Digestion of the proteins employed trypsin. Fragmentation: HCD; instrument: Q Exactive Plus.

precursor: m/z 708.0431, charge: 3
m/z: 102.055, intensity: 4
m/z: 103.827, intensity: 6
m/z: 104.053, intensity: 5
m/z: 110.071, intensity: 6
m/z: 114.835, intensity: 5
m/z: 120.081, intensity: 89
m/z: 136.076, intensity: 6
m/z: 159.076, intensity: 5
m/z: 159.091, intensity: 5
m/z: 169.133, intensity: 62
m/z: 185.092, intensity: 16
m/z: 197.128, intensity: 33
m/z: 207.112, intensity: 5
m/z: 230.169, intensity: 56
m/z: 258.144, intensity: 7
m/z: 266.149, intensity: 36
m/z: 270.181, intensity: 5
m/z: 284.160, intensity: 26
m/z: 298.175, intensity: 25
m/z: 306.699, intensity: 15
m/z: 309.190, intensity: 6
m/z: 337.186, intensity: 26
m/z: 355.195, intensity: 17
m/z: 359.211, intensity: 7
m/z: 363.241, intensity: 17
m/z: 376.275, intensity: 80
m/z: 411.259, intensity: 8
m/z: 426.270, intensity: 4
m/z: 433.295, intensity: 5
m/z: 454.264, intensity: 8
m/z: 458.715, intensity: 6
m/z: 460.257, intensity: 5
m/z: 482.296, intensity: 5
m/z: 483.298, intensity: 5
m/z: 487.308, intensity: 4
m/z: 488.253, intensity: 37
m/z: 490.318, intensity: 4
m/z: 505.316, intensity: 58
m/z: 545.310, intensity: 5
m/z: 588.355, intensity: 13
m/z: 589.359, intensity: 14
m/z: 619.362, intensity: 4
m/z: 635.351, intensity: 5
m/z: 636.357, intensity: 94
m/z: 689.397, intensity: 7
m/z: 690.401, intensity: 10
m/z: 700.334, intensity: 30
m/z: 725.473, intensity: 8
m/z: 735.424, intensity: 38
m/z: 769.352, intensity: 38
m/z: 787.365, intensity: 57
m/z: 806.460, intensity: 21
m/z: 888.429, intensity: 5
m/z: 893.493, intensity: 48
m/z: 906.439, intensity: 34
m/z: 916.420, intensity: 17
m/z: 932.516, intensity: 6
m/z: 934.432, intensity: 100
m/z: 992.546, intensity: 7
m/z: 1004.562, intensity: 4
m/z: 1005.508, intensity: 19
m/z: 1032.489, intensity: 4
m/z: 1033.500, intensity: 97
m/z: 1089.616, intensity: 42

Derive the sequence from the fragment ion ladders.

Precursor (3+) at m/z 708.0431: neutral mass 2121.107 Da.

y-ion ladder, read starting at the C-terminus, from H2O plus a proton (19.018):
y1 376.275: +357.257 = K(+229.16)
y2 505.316: +129.041 = E
y3 636.357: +131.041 = M
y4 735.424: +99.067 = V
y5 806.460: +71.036 = A
y6 893.493: +87.033 = S
y8 1089.616: +196.123 = possibly P + V
Mass difference, last y ion to MH+: 1032.50 = unidentified residues

Series: b; read from: N-terminus; start: a proton (1.007):
b1 359.211: +358.204 = E with the terminal +229.16
b2 488.253: +129.042 = E
b4 700.334: +212.081 = possibly D + P
b5 787.365: +87.031 = S
b6 934.432: +147.067 = F
b7 1033.500: +99.068 = V

These singly charged ions give only part of the sequence: [+229.1629]-EE{212.081}SFV{196.123}SAVMEK[+229.1629].

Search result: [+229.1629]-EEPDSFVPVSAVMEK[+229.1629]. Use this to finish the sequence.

- PD: calculated 212.080, observed 212.081
- PV: calculated 196.121, observed 196.123
The whole peptide comes to 2121.107 Da, against 2121.107 measured.

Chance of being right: 0.99
Peak identities: 102.055 imm(E) | 104.053 imm(M) | 120.081 imm(F) | 159.076 int. SA | 169.133 int. VP-CO | 197.128 int. VP | 230.169 tag ion | 258.144 int. VSA | 266.149 int. PVS-H2O | 284.160 int. PVS | 355.195 int. PVSA | 359.211 b1 | 376.275 y1 | 454.264 int. PVSAV | 460.257 a2 | 487.308 y2-H2O | 488.253 b2 | 505.316 y2 | 545.310 y8²⁺ | 636.357 y3 | 700.334 b4 | 735.424 y4 | 769.352 b5-H2O | 787.365 b5 | 806.460 y5 | 893.493 y6 | 906.439 a6 | 916.420 b6-H2O | 934.432 b6 | 1005.508 a7 | 1033.500 b7 | 1089.616 y8